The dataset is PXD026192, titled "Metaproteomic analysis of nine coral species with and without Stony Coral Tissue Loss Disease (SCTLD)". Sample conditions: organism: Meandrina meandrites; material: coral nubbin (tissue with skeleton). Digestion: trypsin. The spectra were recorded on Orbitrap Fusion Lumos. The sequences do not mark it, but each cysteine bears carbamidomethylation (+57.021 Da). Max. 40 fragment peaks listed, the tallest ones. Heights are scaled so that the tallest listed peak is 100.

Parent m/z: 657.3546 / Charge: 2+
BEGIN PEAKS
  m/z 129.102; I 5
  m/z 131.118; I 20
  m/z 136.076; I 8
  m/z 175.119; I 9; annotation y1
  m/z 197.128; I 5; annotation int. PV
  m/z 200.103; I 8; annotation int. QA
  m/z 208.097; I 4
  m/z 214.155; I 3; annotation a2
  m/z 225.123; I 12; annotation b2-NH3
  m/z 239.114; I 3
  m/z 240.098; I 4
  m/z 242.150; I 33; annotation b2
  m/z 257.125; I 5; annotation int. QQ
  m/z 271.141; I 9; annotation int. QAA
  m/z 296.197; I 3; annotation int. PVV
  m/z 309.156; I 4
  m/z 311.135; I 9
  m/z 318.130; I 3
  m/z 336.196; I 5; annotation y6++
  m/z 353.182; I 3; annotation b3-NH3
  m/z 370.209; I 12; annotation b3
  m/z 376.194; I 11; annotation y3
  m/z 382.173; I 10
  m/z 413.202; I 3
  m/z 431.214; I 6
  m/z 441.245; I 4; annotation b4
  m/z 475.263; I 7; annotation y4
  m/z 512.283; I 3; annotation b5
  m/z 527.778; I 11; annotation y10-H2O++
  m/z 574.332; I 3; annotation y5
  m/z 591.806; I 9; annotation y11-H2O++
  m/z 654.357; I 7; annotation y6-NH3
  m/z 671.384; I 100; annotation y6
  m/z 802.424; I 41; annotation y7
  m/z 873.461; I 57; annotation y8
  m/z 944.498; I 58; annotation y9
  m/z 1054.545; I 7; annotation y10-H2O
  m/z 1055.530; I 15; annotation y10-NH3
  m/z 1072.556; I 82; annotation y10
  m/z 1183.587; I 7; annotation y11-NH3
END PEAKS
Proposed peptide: LQQAAMPVVSNR (near certain, 99%)
Modifications: none
Precursor mass error: +1.9 ppm